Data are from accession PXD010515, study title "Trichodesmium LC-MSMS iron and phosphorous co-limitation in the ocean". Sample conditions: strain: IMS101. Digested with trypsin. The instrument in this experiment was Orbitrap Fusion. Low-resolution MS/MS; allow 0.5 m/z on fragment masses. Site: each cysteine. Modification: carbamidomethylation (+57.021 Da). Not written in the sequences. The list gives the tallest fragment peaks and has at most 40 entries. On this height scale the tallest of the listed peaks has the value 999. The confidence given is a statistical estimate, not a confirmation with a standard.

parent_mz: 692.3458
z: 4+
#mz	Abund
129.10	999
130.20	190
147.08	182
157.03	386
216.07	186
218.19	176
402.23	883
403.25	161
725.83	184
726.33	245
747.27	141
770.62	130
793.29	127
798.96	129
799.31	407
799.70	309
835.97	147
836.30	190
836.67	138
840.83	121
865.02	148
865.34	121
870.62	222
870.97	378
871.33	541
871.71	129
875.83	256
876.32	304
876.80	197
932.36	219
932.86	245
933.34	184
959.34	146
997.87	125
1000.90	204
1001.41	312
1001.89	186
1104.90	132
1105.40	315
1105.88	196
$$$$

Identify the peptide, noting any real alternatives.
GVSQSLGHHIANDTVRDWVYEPSAK
Confidence in the match: firm, 99%

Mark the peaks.
147.08 = y1 +K, 218.19 = y2 +A, 402.23 = y4 +PS, 793.29 = y7 +VYE, 725.83 = y12^2, 840.83 = y14^2 +ND, 876.32 = y15^2 +A, 932.86 = y16^2 +I, 1001.41 = y17^2 +H, 799.31 = y21^3, 870.97 = y23^3 +SQ, 157.03 = b2 +GV, 216.07 = a3, 129.10 = a2 or y1-H2O, 403.25 = y4 M+1

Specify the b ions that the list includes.
b2.

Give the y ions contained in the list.
y1, y2, y4, y7, y12, y14, y15, y16, y17, y21 and y23.

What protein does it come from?
Nitrogenase protein alpha chain (nifD, O84929), residues 186 to 210.

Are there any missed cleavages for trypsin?
1, located after R16.